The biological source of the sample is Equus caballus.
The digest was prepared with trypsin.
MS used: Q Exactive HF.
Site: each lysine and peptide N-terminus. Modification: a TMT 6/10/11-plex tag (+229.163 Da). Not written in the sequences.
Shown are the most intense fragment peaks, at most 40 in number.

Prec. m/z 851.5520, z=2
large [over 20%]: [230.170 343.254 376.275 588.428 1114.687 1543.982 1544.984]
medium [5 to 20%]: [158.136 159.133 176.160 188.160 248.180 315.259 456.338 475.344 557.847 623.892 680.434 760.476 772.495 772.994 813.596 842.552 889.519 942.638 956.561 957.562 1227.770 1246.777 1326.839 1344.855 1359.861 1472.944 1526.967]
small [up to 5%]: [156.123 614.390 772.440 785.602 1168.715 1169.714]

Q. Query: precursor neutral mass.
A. A neutral mass of 1701.089 Da follows from (m/z − 1.00728) × 2.

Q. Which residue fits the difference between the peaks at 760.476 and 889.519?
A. The gap is 129.043, which matches glutamate (E), residue mass 129.043.

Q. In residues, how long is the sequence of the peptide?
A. Number of residues: 9.

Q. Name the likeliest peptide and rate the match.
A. LIKEGDIVK [0.99]

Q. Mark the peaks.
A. 230.170: intact tag | 376.275: y1 | 1114.687: b6 | 588.428: y3 | 343.254: b1 | 760.476: y5 | 456.338: b2 | 475.344: y2 | 557.847: b6^2 | 813.596: b3 | 1326.839: b8 | 1227.770: b7 | 889.519: y6 | 942.638: b4 | 315.259: a1 | 1246.777: y7 | 680.434: y8^2 | 1359.861: y8 | 623.892: y7^2 | 842.552: prec-H2O^2 | 785.602: a3 | 614.390: b7^2